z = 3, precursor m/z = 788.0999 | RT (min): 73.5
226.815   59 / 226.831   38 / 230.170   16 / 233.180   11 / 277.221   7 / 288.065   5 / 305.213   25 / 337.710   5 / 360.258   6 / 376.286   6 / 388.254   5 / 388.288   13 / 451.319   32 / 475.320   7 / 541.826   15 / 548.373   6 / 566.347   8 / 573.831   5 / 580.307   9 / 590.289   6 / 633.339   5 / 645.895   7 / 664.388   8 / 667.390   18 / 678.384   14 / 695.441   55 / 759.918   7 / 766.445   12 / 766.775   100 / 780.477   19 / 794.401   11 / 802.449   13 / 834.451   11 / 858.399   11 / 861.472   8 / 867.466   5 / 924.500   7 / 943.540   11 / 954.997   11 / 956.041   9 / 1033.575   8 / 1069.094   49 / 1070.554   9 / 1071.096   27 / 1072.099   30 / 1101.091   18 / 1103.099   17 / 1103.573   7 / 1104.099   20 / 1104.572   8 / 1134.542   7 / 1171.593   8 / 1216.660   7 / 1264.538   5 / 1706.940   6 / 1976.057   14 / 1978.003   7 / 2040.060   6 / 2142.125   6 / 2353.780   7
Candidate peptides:
#1 (+304.21)-M(+15.99)K(+304.21)FDSWYLTDK(+304.21)	fairly confident, 90%
Modified residues: a TMTpro tag on the N-terminus, oxidation on M1, a TMTpro tag on K2 and a TMTpro tag on K11
Elemental formula: C91[13C]21H171N17[15N]6O29S
Matched intensity: 15%
Bond coverage: 7 of 10
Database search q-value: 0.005
Protein match: Protein phosphatase (Bd0397, Q6MQR3)
Protein positions: 14-24
Taxon: Bdellovibrio bacteriovorus
Annotation: y_1 (451.319), y_2 (566.347), y_3 (667.390), y_4 (780.477), y_5 (943.540), y_7 (1216.660), y_10++ (956.041), b_4++ (573.831), intact tag (305.213)
Probably mixed in: (+304.21)-M(+15.99)GAYDYLTK(+304.21)PFK(+304.21) [z=3] - b_3 (580.307), y_3 (695.441), b_5 (858.399), b_7 (1134.542)

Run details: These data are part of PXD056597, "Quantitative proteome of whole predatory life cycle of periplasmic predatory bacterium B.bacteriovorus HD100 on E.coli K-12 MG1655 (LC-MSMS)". The analysed material came from Bdellovibrio bacteriovorus HD100. Proteolysis was carried out with trypsin. Tandem mass spectra were obtained on Orbitrap Fusion Lumos.